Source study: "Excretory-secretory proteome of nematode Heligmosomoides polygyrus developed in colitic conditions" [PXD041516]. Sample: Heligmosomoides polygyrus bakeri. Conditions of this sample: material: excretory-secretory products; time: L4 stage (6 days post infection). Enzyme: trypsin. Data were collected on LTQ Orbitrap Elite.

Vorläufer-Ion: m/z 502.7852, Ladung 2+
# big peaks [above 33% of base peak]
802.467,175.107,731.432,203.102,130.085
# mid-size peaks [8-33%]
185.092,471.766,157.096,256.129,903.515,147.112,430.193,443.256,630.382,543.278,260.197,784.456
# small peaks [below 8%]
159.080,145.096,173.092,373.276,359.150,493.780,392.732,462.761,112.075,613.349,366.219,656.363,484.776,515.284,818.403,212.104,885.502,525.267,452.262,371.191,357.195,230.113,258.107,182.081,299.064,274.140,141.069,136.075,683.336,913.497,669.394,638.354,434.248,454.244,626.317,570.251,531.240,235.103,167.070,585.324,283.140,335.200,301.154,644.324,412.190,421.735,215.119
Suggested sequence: TTATQEIIK (secure)
Molecular formula: C43H77N11O16; Calculated mass: 1003.5550 Da; Precursor error: +0.9 ppm; Cleavages seen: 7 of 8; Protein: Venom allergen/ancylostoma secreted protein-like 1 isoform 3 (G4XWW5); Stretches of unproven order: Q5-E6
Matched peaks: 130.085 = y1-NH3, 145.096 = TA-CO internal, 147.112 = y1, 173.092 = TA internal, 175.107 = a2, 185.092 = b2-H2O, 203.102 = b2, 212.104 = TQ-H2O internal, 230.113 = TQ internal, 256.129 = b3-H2O, 258.107 = QE internal, 260.197 = y2, 274.140 = b3, 366.219 = y6++, 371.191 = QEI internal, 373.276 = y3, 392.732 = y7-H2O++, 430.193 = ATQE internal, 443.256 = y8-H2O++, 452.262 = y8++, 493.780 = parent-H2O++, 630.382 = y5, 731.432 = y6, 784.456 = y7-H2O, 802.467 = y7, 885.502 = y8-H2O, 903.515 = y8